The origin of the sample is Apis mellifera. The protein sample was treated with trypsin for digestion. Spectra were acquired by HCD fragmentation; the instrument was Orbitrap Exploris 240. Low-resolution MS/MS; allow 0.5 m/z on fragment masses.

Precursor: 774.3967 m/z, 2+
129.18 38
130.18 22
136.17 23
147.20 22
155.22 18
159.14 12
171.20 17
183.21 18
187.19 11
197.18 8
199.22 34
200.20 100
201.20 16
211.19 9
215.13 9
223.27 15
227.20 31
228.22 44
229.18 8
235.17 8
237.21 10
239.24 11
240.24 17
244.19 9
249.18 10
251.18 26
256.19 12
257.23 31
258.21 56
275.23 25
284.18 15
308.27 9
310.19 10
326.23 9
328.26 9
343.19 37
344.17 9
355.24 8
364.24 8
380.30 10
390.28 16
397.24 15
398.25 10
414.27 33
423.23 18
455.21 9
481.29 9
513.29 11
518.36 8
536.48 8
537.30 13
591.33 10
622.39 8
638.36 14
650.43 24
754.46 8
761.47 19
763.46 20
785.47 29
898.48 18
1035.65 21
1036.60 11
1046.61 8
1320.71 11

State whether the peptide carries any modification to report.
No reportable modification.

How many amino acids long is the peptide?
13 residues in total.

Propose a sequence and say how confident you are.
  NIDAVHLFTFDQK: secure, 99%

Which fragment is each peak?
129.18 y1-H2O+, 147.20 y1+, 200.20 a2+, 211.19 b2-NH3+, 228.22 b2+, 257.23 y2-H2O+, 258.21 y2-NH3+, 275.23 y2+, 326.23 b3-NH3+, 343.19 b3+, 390.28 y3+, 397.24 b4-NH3+, 414.27 b4+, 513.29 b5+, 518.36 y8++, 537.30 y4+, 622.39 a6+, 638.36 y5+, 650.43 b6+, 763.46 b7+, 785.47 y6+, 898.48 y7+, 1035.65 y8+, 1036.60 y8+ M+1, 1320.71 y11+

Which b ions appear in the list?
b2, b3, b4, b5, b6 and b7.